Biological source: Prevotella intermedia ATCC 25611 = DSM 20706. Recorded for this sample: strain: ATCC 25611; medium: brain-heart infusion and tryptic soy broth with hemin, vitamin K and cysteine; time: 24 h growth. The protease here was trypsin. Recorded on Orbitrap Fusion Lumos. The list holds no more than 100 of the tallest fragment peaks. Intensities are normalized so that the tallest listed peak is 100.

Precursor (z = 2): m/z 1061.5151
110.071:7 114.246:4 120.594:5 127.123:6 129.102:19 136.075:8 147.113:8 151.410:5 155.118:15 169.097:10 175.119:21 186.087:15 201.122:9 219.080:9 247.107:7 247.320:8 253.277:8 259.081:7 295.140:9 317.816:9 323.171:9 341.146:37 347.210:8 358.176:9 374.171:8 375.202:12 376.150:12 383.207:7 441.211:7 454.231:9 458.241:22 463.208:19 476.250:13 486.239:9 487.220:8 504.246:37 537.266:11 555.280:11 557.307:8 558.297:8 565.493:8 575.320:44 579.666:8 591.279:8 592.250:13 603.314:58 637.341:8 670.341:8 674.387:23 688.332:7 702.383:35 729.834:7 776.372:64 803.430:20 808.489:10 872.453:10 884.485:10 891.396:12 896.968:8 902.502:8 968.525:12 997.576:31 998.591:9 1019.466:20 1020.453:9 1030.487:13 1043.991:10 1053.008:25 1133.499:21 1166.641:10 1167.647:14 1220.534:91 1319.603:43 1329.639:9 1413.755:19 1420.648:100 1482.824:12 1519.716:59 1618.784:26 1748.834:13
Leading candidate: (+26)-KGYEVVTVSNGADAIEQC(cam)R
Estimated probability: 85%
Monoisotopic mass: 2121.0161 Da
Mass error: -0.2 ppm
Explained intensity: 63%
Bond coverage: 14 of 18
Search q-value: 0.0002
Order not shown by the fragments: G2-Y3, G11-A12, A14-I15, Q17-C18
Peak identities: y1 +R 175.12, y3 +QC(cam) 463.21, y4 +E 592.25, y6 +AI 776.37, y7 +D 891.40, y9 +GA 1019.47, y10 +N 1133.50, y11 +S 1220.53, y12 +V 1319.60, y13 +T 1420.65, y14 +V 1519.72, y15 +V 1618.78, b1 +(+26)-K 155.12, b3 +GY 375.20, b4 +E 504.25, b5 +V 603.31, b6 +V 702.38, b7 +T 803.43, b8 +V 902.50, b3-NH3 358.18, b4-H2O 486.24, b4-NH3 487.22, b8-H2O 884.49, b13-NH3 1329.64, a1 127.12, a3 347.21, a4 476.25, a5 575.32, a6 674.39, precursor-NH3 2+ 1053.01, int VT 201.12, Y immonium 136.08